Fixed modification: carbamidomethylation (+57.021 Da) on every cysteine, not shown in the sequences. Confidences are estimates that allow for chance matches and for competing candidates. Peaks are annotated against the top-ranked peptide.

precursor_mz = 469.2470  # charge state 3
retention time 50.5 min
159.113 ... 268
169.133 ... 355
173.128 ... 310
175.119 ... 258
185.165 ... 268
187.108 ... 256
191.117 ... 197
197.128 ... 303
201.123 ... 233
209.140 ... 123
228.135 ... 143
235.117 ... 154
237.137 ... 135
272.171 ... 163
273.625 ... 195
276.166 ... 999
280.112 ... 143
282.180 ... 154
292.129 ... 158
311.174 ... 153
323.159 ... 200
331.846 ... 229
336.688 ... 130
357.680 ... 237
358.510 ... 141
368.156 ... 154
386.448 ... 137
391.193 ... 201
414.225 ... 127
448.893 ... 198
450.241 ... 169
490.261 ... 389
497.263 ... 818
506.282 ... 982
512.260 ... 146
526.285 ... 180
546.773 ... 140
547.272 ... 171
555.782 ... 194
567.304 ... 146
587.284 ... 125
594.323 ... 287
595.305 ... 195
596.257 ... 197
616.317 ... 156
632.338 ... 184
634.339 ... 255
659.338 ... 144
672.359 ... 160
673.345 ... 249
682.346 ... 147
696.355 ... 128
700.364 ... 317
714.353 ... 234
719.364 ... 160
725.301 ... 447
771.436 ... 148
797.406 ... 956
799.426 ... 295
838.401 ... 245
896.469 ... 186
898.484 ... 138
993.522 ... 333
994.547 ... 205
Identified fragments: 175.119 (y1), 276.166 (y2), 357.680 (y6^2+), 391.193 (y3), 414.225 (y7^2+), 490.261 (y4), 714.353 (y6)
Leading candidate: SSPHVALSHVDTR
Confidence: 90%
PTMs: none; Molecular formula: C59H96N20O20; Share of listed intensity explained: 15%; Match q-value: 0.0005; Termini: one end was not made by the enzyme; Order taken from the database: S1-A6, S8-H9

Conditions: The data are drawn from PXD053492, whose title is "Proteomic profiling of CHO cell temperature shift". The sample was sourced from Cricetulus griseus. Peptides were produced with trypsin as the protease. Instrument: Orbitrap Eclipse (fragmentation by HCD).